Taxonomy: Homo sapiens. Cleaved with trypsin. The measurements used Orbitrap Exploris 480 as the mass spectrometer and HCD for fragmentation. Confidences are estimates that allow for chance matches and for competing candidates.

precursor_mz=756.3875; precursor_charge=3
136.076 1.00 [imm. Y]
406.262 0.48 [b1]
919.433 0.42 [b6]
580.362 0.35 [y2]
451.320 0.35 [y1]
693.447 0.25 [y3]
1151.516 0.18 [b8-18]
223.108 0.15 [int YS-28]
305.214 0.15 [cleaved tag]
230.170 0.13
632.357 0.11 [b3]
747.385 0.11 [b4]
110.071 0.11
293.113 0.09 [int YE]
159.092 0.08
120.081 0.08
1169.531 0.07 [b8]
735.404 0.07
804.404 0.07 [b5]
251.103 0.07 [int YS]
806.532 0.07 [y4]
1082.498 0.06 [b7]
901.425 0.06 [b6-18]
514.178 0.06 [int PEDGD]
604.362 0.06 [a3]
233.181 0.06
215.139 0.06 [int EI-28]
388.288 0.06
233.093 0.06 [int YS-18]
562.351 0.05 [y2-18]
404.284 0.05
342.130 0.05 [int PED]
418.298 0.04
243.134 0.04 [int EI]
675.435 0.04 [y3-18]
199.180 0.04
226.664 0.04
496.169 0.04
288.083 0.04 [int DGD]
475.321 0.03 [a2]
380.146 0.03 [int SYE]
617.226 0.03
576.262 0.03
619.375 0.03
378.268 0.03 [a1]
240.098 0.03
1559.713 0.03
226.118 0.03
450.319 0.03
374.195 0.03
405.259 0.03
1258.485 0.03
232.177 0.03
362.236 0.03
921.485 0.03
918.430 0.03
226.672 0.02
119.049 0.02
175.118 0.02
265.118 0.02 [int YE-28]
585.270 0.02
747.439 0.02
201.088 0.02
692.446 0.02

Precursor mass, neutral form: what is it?
The neutral mass is 2266.141 Da, from (m/z − 1.00728) × 3.

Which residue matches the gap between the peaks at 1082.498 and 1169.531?
Subtraction gives 87.033, which matches the residue mass of serine (S) (87.032).

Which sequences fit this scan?
(tmtpro)-TPEDGDYSYEIIEK(tmtpro) [99%]

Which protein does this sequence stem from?
Microtubule-associated protein 1B (MAP1B, P46821), residues 1932 to 1945.

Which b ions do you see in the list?
b1, b3, b4, b5, b6, b7 and b8.

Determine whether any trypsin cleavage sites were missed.
Zero missed sites.

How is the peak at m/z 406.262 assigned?
Ion: b1. m/z: 406.262. Corresponds to the first residue (T), charge 1+.